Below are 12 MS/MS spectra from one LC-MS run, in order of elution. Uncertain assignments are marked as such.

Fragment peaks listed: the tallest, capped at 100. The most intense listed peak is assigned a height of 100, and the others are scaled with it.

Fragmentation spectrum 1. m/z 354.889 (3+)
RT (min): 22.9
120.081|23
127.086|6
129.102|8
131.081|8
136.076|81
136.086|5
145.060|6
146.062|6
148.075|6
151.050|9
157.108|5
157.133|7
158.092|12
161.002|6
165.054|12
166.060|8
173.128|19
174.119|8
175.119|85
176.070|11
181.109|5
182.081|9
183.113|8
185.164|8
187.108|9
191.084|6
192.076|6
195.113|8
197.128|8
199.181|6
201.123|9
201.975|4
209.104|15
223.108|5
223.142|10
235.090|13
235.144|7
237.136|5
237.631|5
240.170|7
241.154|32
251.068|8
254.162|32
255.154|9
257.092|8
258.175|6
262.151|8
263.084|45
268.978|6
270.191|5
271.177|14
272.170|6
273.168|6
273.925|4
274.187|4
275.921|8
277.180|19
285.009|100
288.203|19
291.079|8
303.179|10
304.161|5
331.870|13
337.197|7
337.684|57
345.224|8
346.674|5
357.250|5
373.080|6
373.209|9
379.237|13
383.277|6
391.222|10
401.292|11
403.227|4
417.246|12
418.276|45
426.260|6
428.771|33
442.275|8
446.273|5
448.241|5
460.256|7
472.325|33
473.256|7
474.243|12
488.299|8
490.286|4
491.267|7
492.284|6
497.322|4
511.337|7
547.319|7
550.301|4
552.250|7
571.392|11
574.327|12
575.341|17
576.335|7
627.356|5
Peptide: RPHTVALIR, strong
Modifications: none
Elemental formula: C47H83N17O11
Theoretical neutral mass: 1061.6458 Da
Neutral mass: 1061.645 Da
Ions assigned:
175.119  y1
288.203  y2
401.292  y3
472.325  y4
571.392  y5
254.162  b2
391.222  b3
157.108  y1-H2O
158.092  y1-NH3
270.191  y2-H2O
271.177  y2-NH3
383.277  y3-H2O
237.136  b2-NH3
373.209  b3-H2O
187.108  b3-H2O 2+
237.631  b4-H2O 2+

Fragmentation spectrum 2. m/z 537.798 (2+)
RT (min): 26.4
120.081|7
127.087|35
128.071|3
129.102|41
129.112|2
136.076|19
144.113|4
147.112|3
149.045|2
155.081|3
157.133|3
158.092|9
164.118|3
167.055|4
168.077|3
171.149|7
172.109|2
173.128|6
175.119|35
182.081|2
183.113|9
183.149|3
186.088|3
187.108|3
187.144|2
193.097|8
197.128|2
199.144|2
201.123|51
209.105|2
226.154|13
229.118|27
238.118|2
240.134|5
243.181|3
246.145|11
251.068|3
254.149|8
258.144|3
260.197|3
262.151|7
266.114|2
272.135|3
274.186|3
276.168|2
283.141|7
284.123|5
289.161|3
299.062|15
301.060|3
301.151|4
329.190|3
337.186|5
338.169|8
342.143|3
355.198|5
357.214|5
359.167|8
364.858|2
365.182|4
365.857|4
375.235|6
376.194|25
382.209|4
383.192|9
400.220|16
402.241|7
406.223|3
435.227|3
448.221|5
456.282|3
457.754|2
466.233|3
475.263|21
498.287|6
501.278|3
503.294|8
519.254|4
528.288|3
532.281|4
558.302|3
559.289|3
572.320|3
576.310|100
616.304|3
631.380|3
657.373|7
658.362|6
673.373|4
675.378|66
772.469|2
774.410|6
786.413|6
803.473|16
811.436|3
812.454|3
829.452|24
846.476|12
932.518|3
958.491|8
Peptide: unassigned
Neutral mass: 1073.581 Da

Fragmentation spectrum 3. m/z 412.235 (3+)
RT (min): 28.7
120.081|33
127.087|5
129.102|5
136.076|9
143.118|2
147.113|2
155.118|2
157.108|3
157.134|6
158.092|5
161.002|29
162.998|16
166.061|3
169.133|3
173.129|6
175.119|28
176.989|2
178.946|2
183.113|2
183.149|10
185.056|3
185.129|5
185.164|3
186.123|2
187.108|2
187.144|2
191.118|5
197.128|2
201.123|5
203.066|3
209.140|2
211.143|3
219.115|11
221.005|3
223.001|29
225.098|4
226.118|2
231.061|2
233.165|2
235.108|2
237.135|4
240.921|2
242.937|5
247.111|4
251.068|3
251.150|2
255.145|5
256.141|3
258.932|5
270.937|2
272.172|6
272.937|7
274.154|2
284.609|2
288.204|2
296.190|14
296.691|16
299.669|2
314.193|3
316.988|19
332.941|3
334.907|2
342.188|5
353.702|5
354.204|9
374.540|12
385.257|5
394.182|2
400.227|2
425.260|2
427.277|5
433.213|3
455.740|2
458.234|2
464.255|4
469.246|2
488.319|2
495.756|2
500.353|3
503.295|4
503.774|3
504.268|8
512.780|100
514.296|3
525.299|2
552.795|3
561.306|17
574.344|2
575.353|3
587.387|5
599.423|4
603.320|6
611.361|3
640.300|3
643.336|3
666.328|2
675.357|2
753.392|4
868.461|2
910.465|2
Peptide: LPPQREELPR, very strong
Modifications: none
Elemental formula: C54H91N17O16
Theoretical neutral mass: 1233.6830 Da
Neutral mass: 1233.683 Da
Ions assigned:
175.119  y1
272.172  y2
385.257  y3
514.296  y4
643.336  y5
400.227  y6 2+
464.255  y7 2+
512.780  y8 2+
342.188  y8 3+
561.306  y9 2+
374.540  y9 3+
211.143  b2
157.108  y1-H2O
158.092  y1-NH3
255.145  y2-NH3
910.465  y7-NH3
455.740  y7-NH3 2+
503.774  y8-H2O 2+
504.268  y8-NH3 2+
552.795  y9-NH3 2+
574.344  b5-H2O
183.149  a2
640.300  int. PQREE
753.392  int. PQREEL

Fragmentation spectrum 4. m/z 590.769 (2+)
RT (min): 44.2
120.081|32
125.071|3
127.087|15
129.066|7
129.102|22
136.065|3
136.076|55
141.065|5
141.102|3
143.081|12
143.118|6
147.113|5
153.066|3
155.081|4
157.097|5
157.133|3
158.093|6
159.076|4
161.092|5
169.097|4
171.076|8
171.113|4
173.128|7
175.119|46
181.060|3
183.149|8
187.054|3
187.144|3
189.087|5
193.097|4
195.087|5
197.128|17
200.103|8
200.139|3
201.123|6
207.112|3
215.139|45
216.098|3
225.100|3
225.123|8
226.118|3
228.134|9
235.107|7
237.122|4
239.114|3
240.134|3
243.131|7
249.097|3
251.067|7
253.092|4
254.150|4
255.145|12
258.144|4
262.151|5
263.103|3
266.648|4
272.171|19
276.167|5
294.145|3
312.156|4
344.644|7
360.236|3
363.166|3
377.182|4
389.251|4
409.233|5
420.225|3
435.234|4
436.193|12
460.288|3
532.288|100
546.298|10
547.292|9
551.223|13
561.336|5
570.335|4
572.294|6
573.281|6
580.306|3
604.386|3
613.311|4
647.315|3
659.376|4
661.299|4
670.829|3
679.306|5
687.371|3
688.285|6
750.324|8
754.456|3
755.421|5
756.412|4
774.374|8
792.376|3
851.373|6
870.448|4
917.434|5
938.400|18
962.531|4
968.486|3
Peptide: ELSTCDPYPR, strong
Neutral mass: 1179.523 Da
Ions assigned:
175.119  y1
272.171  y2
435.234  y3
532.288  y4
647.315  y5
750.324  y6
851.373  y7
938.400  y8
243.131  b2
158.093  y1-NH3
255.145  y2-NH3
225.123  b2-H2O
312.156  b3-H2O
215.139  a2
161.092  int. ST-CO
171.076  int. ST-H2O
173.128  int. LS-CO
189.087  int. ST
201.123  int. LS
136.076  imm(Y)

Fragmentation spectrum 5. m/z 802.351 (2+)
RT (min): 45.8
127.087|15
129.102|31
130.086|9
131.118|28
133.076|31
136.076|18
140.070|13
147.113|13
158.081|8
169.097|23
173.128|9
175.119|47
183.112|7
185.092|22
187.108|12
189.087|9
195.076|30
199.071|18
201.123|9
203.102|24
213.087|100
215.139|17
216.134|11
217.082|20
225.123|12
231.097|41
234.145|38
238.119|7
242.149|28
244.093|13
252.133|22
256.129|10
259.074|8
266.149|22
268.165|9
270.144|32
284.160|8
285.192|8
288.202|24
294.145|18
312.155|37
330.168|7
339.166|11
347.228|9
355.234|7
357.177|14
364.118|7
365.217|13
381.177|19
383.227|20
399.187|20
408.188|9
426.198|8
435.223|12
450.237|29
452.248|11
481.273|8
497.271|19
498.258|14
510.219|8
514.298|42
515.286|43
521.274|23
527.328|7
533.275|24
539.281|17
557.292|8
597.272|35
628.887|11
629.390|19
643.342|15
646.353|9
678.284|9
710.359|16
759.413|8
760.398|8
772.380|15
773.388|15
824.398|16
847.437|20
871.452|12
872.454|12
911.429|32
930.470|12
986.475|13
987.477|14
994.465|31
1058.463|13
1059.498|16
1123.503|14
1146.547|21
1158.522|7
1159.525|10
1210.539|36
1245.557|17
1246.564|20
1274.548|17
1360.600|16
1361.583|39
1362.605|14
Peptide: ETVSEM[+15.9949]SNIM[+15.9949]CLSK, strong
Neutral mass: 1602.687 Da
Ions assigned:
147.113  y1
234.145  y2
347.228  y3
450.237  y4
597.272  y5
710.359  y6
824.398  y7
911.429  y8
1058.463  y9
1274.548  y11
231.097  b2
330.168  b3
129.102  y1-H2O
130.086  y1-NH3
216.134  y2-H2O
533.275  y5-CH4SO
760.398  y7-CH4SO
847.437  y8-CH4SO
994.465  y9-CH4SO
1123.503  y10-CH4SO
1210.539  y11-CH4SO
213.087  b2-H2O
312.155  b3-H2O
399.187  b4-H2O
203.102  a2
364.118  int. SEM[+15.9949]

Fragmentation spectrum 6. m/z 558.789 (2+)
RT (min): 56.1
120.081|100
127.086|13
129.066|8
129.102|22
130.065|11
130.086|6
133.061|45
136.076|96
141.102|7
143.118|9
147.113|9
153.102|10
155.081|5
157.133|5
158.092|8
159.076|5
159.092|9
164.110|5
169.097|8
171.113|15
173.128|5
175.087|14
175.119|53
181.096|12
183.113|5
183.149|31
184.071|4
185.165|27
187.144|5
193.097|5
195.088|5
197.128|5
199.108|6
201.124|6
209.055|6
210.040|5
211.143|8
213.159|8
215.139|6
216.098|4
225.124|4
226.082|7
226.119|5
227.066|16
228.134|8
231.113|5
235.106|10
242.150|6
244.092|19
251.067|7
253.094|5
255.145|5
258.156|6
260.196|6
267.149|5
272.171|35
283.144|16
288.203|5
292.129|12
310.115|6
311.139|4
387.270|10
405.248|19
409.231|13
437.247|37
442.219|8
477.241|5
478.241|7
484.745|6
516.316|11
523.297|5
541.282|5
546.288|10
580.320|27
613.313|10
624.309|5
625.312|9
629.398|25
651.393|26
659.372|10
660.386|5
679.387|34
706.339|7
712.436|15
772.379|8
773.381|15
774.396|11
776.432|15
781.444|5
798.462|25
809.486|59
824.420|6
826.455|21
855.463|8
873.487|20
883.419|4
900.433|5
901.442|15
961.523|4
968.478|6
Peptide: DQPM[Oxidation]LEVLR, very strong
Modifications: oxidation on M4
Elemental formula: C47H81N13O16S
Theoretical neutral mass: 1115.5645 Da
Neutral mass: 1115.563 Da
Ions assigned:
175.119  y1
288.203  y2
387.270  y3
516.316  y4
629.398  y5
776.432  y6
873.487  y7
437.247  y7 2+
244.092  b2
158.092  y1-NH3
712.436  y6-CH4SO
809.486  y7-CH4SO
405.248  y7-CH4SO 2+
226.082  b2-H2O
227.066  b2-NH3
216.098  a2

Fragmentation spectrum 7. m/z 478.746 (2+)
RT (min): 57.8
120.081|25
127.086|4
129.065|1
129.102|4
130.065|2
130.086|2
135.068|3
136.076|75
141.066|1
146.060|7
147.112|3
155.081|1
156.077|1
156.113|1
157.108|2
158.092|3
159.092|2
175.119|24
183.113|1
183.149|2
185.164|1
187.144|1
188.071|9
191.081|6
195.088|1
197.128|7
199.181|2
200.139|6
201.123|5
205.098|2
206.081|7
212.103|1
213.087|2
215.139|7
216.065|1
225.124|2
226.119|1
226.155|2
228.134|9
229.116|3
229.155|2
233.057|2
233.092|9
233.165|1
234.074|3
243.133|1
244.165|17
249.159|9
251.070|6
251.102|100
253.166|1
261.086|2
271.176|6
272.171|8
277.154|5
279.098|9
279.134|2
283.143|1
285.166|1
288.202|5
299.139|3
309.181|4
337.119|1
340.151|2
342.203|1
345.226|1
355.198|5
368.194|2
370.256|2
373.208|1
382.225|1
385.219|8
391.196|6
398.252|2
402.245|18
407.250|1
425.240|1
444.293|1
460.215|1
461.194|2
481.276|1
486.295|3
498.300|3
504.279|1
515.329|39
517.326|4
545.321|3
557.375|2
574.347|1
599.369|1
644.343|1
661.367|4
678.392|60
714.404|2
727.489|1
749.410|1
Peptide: DYYLNIR, moderate
Neutral mass: 955.477 Da
Ions assigned:
175.119  y1
288.202  y2
402.245  y3
515.329  y4
678.392  y5
279.098  b2
157.108  y1-H2O
158.092  y1-NH3
271.176  y2-NH3
385.219  y3-NH3
498.300  y4-NH3
661.367  y5-NH3
261.086  b2-H2O
251.102  a2
200.139  int. LN-CO
228.134  int. LN
249.159  int. YL-CO
277.154  int. YL
391.196  int. YLN
504.279  int. YLNI
136.076  imm(Y)

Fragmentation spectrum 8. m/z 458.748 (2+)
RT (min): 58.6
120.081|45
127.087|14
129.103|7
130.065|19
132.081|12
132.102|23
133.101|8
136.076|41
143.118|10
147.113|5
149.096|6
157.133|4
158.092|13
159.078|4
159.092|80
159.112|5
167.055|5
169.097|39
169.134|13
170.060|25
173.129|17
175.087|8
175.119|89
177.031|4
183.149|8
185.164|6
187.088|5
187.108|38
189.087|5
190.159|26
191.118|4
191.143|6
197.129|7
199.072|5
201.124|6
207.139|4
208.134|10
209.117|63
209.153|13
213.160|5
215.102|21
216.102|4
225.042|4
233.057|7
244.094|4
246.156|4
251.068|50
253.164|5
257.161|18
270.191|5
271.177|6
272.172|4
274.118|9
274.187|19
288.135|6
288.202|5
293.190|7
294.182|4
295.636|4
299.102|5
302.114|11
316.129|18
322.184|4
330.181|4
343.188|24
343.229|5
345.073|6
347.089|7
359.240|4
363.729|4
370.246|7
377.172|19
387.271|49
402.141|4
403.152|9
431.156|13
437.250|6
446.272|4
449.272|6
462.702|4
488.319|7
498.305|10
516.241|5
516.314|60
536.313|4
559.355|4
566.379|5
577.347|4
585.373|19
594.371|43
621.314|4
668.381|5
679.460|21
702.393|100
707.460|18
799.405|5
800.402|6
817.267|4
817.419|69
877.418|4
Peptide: VDWEIVR, very strong
Modifications: none
Elemental formula: C42H65N11O12
Theoretical neutral mass: 915.4814 Da
Neutral mass: 915.481 Da
Ions assigned:
175.119  y1
274.187  y2
387.271  y3
516.314  y4
702.393  y5
817.419  y6
215.102  b2
158.092  y1-NH3
257.161  y2-NH3
370.246  y3-NH3
498.305  y4-H2O
343.188  y5-NH3 2+
799.405  y6-H2O
187.108  a2
185.164  int. IV-CO
213.160  int. IV
274.118  int. DW-CO
288.135  int. WE-CO
302.114  int. DW
316.129  int. WE
431.156  int. DWE
159.092  imm(W)

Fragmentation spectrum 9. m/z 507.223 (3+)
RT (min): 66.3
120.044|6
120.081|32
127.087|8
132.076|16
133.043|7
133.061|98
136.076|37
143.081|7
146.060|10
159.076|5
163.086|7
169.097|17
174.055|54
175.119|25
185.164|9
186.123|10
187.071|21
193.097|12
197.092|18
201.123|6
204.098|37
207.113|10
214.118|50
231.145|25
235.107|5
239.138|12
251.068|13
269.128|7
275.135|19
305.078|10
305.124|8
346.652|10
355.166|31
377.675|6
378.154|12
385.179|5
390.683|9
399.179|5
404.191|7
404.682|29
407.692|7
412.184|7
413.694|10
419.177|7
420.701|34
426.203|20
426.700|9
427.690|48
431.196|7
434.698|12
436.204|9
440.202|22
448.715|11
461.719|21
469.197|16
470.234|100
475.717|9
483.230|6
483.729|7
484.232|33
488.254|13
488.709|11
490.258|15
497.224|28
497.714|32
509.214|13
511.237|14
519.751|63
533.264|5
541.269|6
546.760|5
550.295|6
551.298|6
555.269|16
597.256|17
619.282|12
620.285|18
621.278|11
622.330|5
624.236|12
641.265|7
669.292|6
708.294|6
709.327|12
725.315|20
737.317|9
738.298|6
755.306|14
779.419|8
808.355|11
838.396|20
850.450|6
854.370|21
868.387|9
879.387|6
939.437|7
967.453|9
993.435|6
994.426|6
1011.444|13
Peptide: unassigned
Neutral mass: 1518.647 Da

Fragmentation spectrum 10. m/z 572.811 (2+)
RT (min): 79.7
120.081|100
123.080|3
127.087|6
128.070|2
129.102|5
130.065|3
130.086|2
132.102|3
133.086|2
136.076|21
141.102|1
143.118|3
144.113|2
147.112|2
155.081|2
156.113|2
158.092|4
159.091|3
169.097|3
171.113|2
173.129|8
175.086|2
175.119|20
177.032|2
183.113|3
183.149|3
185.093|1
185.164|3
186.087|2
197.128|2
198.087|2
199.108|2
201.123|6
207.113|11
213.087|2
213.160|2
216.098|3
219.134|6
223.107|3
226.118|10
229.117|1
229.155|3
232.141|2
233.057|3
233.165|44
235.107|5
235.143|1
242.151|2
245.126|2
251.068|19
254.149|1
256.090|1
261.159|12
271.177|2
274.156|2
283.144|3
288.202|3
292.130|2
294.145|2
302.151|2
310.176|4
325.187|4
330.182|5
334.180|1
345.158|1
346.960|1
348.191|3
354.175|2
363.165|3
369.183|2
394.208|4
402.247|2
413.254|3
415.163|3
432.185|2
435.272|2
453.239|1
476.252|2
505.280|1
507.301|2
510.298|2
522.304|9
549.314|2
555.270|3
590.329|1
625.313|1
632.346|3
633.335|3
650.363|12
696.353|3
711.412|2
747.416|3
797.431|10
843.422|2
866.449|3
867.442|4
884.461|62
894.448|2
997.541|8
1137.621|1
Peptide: FLSFQSFLR, very strong
Modifications: none
Elemental formula: C56H81N13O13
Theoretical neutral mass: 1143.6077 Da
Neutral mass: 1143.607 Da
Ions assigned:
175.119  y1
288.202  y2
435.272  y3
522.304  y4
650.363  y5
797.431  y6
884.461  y7
997.541  y8
261.159  b2
348.191  b3
158.092  y1-NH3
271.177  y2-NH3
505.280  y4-NH3
632.346  y5-H2O
633.335  y5-NH3
866.449  y7-H2O
867.442  y7-NH3
330.182  b3-H2O
233.165  a2
173.129  int. LS-CO
183.113  int. LS-H2O
198.087  int. QS-H2O
201.123  int. LS
207.113  int. SF-CO
216.098  int. QS
235.107  int. SF
345.158  int. SFQ-H2O
363.165  int. SFQ
476.252  int. LSFQ
120.081  imm(F)

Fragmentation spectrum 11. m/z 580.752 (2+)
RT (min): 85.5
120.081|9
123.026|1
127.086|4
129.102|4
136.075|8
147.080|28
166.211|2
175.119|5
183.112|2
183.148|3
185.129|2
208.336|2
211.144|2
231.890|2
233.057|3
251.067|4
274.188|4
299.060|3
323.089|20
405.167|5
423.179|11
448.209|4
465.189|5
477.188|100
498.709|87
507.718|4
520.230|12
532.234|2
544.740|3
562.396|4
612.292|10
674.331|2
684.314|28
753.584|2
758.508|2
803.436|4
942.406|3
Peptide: none found
Neutral mass: 1159.489 Da

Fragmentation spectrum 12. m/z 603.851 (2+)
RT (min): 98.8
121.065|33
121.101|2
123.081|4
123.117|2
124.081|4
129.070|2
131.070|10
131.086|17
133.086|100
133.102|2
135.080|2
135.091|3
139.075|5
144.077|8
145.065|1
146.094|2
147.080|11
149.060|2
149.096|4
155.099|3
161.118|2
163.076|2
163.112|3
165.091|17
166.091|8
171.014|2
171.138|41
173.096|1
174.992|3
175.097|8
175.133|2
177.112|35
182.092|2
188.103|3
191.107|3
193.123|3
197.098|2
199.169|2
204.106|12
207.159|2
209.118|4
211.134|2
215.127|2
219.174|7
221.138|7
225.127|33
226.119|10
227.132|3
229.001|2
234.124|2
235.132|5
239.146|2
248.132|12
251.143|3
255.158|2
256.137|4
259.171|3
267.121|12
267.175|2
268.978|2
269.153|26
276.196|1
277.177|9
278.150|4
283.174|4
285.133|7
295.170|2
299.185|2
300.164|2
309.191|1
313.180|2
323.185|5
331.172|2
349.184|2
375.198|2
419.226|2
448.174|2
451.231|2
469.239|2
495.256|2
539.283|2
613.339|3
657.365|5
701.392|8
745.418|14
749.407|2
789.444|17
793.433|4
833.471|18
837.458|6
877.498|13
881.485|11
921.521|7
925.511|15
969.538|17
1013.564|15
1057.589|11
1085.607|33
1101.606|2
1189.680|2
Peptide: no confident match
Neutral mass: 1205.687 Da

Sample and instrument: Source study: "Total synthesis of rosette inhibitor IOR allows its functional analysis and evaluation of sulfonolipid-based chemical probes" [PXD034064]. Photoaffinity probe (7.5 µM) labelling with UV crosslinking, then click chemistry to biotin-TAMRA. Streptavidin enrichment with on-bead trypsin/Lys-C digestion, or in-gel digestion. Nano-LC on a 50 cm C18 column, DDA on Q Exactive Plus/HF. Protein cleavage by trypsin.